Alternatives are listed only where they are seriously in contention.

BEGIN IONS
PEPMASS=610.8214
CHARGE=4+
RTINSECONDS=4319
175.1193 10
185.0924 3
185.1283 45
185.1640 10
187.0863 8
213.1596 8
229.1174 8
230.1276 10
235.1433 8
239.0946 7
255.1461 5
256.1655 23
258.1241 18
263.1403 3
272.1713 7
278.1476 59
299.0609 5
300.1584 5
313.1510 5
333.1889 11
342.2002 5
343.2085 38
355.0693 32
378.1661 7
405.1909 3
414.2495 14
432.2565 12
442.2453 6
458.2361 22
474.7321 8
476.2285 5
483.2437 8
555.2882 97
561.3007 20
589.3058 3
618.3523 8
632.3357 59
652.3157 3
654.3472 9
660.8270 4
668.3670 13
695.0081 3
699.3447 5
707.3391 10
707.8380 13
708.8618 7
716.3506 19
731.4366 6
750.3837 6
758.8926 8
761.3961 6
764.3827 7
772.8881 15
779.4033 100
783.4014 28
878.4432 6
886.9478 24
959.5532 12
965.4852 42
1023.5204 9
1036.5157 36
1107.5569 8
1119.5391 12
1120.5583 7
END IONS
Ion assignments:
m/z 175.1193: y1
m/z 272.1713: y2
m/z 343.2085: y3
m/z 458.2361: y4
m/z 555.2882: y5
m/z 278.1476: y5++
m/z 668.3670: y6
m/z 783.4014: y7
m/z 213.1596: b2
m/z 699.3447: b6
m/z 1119.5391: b9
m/z 652.3157: b11++
m/z 716.3506: b12++
m/z 772.8881: b13++
m/z 886.9478: b15++
m/z 255.1461: y2-NH3
m/z 707.3391: b12-H2O++
m/z 707.8380: b12-NH3++
m/z 764.3827: b13-NH3++
m/z 878.4432: b15-NH3++
m/z 185.1640: a2
m/z 185.0924: int PS
m/z 229.1174: int LD
m/z 313.1510: int PSQ
m/z 342.2002: int LLD
m/z 654.3472: int PSQLLD
Proposed sequence: VIFHSDKEYPSQLLDLPDAPR
Confidence in the match: fairly high
Lower-ranked matches: nothing close
Modifications: none; Molecular formula: C111H170N28O34; Explained intensity: 43%; Bond coverage: 13 of 20; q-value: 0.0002; Precursor neutral mass: 2439.256 Da
Probable second peptide in the scan: YVDLISGISVR/2 at m/z 611.35, with b2 263.1403, b3 378.1661, y6 618.3523, y7 731.4366, y9 959.5532

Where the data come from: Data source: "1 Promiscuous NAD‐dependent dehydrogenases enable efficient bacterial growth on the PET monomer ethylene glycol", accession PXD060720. Origin (species): Paracoccus denitrificans SD1. Sample conditions: material: cells. Digest: trypsin. Spectra were acquired by HCD fragmentation; the instrument was Orbitrap Exploris 480.